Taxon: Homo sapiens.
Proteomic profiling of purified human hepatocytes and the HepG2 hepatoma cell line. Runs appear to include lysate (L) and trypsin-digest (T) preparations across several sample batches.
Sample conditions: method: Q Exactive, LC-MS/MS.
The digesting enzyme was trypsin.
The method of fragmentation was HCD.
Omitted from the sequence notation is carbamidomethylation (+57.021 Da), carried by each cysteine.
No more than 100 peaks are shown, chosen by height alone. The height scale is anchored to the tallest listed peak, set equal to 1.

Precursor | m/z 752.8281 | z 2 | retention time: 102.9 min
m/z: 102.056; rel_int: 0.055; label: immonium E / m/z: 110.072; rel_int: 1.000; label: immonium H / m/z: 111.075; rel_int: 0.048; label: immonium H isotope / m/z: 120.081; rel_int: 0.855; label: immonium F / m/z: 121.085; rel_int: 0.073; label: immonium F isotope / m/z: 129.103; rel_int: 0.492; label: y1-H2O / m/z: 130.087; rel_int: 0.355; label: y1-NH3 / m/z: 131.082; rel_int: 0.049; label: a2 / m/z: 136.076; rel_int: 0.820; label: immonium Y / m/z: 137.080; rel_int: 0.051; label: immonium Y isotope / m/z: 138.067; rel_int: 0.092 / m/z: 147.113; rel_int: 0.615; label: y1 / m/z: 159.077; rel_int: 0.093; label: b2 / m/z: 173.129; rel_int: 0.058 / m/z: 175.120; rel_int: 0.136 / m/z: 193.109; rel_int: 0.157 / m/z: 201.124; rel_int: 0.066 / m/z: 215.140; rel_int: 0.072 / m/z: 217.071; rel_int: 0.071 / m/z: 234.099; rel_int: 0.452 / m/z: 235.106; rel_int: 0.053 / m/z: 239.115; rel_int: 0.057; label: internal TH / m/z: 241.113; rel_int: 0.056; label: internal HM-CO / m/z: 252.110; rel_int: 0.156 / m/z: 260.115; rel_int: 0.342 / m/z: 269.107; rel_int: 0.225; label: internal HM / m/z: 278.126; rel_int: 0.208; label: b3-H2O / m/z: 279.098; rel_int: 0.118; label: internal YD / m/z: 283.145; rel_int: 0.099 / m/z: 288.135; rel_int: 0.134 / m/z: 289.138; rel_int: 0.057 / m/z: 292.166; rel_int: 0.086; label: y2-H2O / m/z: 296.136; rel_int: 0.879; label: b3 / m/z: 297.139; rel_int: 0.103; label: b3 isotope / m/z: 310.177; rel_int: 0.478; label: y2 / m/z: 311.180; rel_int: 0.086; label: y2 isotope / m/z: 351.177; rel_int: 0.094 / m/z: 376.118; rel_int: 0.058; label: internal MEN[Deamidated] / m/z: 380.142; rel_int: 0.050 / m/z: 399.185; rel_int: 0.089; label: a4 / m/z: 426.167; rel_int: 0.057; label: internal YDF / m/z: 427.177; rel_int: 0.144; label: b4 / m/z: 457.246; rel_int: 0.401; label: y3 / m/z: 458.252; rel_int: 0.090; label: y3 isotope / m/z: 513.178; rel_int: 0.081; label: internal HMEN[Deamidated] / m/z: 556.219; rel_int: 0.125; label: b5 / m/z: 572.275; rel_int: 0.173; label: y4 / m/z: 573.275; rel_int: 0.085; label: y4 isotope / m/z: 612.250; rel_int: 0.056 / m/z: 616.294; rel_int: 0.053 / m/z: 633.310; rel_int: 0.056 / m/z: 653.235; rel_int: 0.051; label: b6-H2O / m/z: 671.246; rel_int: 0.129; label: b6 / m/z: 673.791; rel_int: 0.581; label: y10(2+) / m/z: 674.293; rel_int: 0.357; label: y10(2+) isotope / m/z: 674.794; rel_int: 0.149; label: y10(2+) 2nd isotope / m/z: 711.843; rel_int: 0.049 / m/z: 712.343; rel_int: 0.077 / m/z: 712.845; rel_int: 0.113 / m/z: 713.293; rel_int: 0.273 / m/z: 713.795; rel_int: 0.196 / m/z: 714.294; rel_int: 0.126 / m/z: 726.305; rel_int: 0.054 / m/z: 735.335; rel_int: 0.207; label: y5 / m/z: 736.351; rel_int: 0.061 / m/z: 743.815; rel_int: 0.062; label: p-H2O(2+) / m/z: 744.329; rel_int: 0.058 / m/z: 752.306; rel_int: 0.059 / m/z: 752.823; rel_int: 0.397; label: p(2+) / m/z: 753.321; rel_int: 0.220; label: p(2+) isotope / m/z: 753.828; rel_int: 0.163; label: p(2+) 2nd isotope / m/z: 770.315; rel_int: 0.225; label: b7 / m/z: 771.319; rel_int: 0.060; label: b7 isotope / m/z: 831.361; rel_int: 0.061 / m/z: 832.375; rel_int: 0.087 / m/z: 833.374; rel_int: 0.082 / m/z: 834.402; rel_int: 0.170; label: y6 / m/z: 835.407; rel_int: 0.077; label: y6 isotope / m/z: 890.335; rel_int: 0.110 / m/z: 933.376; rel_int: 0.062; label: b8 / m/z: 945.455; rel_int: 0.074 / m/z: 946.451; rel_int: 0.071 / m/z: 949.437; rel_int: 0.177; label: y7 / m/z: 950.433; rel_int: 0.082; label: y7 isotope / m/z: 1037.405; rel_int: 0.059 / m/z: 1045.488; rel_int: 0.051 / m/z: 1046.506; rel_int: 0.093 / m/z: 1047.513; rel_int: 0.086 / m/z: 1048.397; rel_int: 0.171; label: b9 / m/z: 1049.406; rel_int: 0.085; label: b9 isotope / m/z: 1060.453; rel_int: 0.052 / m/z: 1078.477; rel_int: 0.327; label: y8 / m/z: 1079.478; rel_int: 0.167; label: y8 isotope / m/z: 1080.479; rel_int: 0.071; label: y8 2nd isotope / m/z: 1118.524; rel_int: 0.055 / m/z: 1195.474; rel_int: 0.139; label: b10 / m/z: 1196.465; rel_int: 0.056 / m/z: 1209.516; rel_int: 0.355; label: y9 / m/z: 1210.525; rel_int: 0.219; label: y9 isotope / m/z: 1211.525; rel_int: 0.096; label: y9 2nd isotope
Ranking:
* GTHMEN[Deamidated]VYDFYK 0.99
Elemental formula: C68H93N15O22S
Calculated monoisotopic mass: 1503.6340 Da
Precursor mass error: +5.1 ppm
Organism: Homo sapiens